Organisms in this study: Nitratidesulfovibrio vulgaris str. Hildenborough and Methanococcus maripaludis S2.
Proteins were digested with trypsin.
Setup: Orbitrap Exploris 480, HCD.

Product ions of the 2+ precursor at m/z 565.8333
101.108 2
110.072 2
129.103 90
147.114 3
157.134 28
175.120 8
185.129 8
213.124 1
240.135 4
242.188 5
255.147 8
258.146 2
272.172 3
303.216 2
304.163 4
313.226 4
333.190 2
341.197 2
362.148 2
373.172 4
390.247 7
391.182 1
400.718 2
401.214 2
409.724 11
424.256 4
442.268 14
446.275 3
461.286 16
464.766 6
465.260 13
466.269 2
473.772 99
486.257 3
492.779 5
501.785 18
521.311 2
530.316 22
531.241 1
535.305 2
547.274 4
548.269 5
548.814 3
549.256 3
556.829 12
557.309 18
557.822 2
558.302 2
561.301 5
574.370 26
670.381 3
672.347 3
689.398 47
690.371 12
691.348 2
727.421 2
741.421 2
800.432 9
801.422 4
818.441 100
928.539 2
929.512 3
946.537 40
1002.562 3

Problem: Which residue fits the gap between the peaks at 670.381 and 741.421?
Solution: It works out to 71.040, which fits alanine (A) (residue mass 71.037).

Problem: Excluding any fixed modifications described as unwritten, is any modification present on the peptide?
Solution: Negative.

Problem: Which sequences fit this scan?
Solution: ALKEDLASRK
Confidence: very strong
Also possible: none in contention

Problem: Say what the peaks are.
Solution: 147.11 (y1), 303.22 (y2), 390.25 (y3), 461.29 (y4), 574.37 (y5), 689.40 (y6), 818.44 (y7), 409.72 (y7^2+), 946.54 (y8), 473.77 (y8^2+), 530.32 (y9^2+), 185.13 (b2), 313.23 (b3), 442.27 (b4), 670.38 (b6), 741.42 (b7), 492.78 (b9^2+), 129.10 (y1-H2O), 800.43 (y7-H2O), 801.42 (y7-NH3), 400.72 (y7-H2O^2+), 401.21 (y7-NH3^2+), 929.51 (y8-NH3), 464.77 (y8-H2O^2+), 465.26 (y8-NH3^2+), 521.31 (y9-H2O^2+), 424.26 (b4-H2O), 157.13 (a2), 556.83 (precursor-H2O^2+), 240.14 (int. KE-H2O), 242.19 (int. LK), 258.15 (int. KE), 373.17 (int. KED), 486.26 (int. LKED), 101.11 (imm K)

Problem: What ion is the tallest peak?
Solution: The signal at m/z 818.441 is annotated y7: the last 7 residues (EDLASRK), charge 1+.

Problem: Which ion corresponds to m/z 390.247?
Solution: The peak at m/z 390.247 belongs to y3, i.e. the last 3 residues (SRK), charge 1+.

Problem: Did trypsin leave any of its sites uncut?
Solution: Count: 2. Location: after K3 and R9.